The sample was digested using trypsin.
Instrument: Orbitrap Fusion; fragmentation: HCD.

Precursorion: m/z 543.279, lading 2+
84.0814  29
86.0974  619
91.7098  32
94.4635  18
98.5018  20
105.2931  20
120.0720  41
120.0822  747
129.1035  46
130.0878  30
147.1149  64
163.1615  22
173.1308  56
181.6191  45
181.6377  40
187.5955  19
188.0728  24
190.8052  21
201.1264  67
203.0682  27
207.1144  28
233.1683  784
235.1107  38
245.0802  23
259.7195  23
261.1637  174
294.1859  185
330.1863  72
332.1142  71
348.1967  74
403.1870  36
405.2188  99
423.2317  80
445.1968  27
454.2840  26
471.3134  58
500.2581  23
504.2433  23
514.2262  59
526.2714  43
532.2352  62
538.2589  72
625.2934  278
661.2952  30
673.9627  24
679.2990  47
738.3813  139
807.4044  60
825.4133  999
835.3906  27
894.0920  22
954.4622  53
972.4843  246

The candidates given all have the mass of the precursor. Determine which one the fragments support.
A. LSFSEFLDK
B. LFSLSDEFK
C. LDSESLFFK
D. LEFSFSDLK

B - LFSLSDEFK.

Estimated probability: 99%
Peak assignments:
  84.0814 Imm-K-NH3
  86.0974 Imm-L/I
  120.0822 Imm-F
  129.1035 y1-H2O
  130.0878 y1-NH3
  147.1149 y1
  173.1308 int. SL-CO
  201.1264 int. SL
  203.0682 int. SD
  207.1144 int. FS-CO
  233.1683 a2
  235.1107 int. FS
  245.0802 int. DE
  261.1637 b2
  294.1859 y2
  330.1863 b3-H2O
  332.1142 int. SDE
  348.1967 b3
  403.1870 int. SLSD
  405.2188 y3-H2O
  423.2317 y3
  445.1968 int. LSDE
  538.2589 y4
  625.2934 y5
  738.3813 y6
  807.4044 y7-H2O
  825.4133 y7
  972.4843 y8